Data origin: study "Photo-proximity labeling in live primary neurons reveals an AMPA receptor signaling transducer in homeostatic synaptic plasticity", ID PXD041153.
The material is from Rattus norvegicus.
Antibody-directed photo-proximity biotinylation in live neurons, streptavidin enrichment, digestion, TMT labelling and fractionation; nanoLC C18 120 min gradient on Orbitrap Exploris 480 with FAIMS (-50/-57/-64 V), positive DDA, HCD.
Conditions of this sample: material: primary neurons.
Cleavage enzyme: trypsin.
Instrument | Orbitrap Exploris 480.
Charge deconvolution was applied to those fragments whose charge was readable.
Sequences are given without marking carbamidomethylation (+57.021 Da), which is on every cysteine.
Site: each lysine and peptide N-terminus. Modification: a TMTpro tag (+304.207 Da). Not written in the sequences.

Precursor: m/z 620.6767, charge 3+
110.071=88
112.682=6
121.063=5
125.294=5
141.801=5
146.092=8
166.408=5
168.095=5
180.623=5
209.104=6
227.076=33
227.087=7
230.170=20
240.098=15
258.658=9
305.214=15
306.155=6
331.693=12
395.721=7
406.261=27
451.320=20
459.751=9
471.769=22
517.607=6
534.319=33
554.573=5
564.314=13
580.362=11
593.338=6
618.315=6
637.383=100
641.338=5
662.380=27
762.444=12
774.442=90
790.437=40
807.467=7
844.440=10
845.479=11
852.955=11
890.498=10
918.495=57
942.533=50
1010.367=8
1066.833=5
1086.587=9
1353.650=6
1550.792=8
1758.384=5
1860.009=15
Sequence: TQQQQPAHGEK 0.99
Mods: only the fixed ones
Formula: C67[13C]14H132N20[15N]4O25
Theoretical neutral mass: 1859.0147 Da
Precursor error: -3.4 ppm
Bond coverage: 10 of 10
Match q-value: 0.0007
Precursor neutral mass: 1859.008 Da
Explained peaks:
637.38 → y3
774.44 → y4
110.07 → imm(H)
918.50 → b5
942.53 → y6
790.44 → b4
534.32 → b2
406.26 → b1
662.38 → b3
471.77 → y6^2+
451.32 → y1
305.21 → whole tag
1860.01 → precursor
762.44 → a4
580.36 → y2
845.48 → y5
890.50 → a5
1086.59 → b7
209.10 → int. AH
306.16 → int. PAH